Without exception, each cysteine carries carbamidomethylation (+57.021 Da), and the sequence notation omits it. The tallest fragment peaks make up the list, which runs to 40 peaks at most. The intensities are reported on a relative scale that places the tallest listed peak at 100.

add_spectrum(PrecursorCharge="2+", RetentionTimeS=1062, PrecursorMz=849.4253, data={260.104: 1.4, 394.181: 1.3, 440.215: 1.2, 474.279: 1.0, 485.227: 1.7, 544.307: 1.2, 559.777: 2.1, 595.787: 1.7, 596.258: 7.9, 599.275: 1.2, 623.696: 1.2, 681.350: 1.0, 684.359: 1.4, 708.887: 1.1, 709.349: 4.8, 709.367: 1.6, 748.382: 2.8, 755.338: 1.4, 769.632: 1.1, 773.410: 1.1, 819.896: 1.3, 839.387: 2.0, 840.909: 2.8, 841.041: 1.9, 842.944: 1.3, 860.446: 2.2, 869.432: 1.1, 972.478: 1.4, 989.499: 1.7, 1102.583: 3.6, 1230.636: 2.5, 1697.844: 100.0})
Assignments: y8 860.45, y9 +E 989.50, y10 +I 1102.58, y11 +Q 1230.64, y12++ +H 684.36, y13++ +Q 748.38, b5 596.26, b6 +I 709.35, y9-NH3 972.48, a6 681.35, precursor-NH3++ 840.91, precursor 1697.84
ID: AMQHQIESTQAIGQR - fairly confident, 90%
PTMs: none
Molecular formula: C69H116N24O24S
Mass error: +2.7 ppm
Matched intensity: 83%
Bond coverage: 6 of 14
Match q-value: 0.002
Organism: Caulobacter vibrioides
Observed mass: 1696.836 Da
Peptide ends: one end was not made by the enzyme
Residues whose order the peaks leave open: A1-M2, S8-R15

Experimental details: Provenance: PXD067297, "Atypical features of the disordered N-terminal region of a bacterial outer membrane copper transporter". The material is from Caulobacter vibrioides NA1000. The sample: strain: NA1000; medium: PYE. Peptides were generated by digestion with trypsin. MS instrument: timsTOF Pro.